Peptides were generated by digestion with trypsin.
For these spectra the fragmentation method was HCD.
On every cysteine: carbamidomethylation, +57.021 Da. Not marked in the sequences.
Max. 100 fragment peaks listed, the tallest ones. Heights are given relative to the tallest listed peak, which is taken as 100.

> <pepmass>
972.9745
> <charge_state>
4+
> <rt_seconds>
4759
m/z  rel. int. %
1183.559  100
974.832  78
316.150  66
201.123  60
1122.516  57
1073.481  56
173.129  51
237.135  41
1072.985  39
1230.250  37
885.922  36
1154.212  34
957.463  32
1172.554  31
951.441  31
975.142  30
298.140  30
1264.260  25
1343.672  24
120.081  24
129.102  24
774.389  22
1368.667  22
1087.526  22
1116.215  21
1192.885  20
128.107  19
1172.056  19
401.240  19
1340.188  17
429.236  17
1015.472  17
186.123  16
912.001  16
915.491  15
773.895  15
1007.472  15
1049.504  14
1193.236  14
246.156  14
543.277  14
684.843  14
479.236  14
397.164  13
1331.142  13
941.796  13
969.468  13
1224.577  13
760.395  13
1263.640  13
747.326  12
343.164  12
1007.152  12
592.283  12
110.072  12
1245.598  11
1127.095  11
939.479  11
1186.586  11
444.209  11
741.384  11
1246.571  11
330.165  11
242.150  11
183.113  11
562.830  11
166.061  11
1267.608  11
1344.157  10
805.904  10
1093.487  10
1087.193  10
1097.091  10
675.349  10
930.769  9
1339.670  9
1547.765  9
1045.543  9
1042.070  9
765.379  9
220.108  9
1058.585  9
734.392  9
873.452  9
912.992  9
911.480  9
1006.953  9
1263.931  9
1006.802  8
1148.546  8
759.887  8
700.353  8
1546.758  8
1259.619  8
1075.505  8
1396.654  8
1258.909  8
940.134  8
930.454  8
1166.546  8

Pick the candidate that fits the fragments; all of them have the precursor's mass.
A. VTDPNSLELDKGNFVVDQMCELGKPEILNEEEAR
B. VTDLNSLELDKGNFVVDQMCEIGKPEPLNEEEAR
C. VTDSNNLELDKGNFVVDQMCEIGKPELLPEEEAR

B
Matching the b and y ions to the spectrum gives 6 for A, 30 for B and 7 for C.

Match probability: 0.99
Identified fragments:
120.081,immonium F
173.129,a2
183.113,b2-H2O
186.123,internal-KG
201.123,b2
246.156,y2
298.140,b3-H2O
316.150,b3
330.165,internal-TDL
343.164,internal-DLN
401.240,a4
429.236,b4
444.209,internal-TDLN
479.236,y8 2+
543.277,b5
592.283,y10 2+
684.843,y12 2+
700.353,b13 2+
741.384,y13 2+
747.326,y6
765.379,b14-NH3 2+
773.895,b14 2+
805.904,y14 2+
885.922,y15 2+
930.454,y24 3+
951.441,y16 2+
957.463,y8
1006.953,y17-NH3 2+
1015.472,y17 2+
1049.504,y27 3+
1072.985,y18 2+
1073.481,y18 2+ iso1
1087.193,y28 3+
1087.526,y28 3+ iso1
1116.215,y29 3+
1122.516,y19 2+
1154.212,y30 3+
1166.546,y10-NH3
1172.056,y20 2+
1172.554,y20 2+ iso1
1183.559,y10
1230.250,y32 3+
1245.598,y21 2+
1263.931,y33 3+
1264.260,y33 3+ iso1
1368.667,y12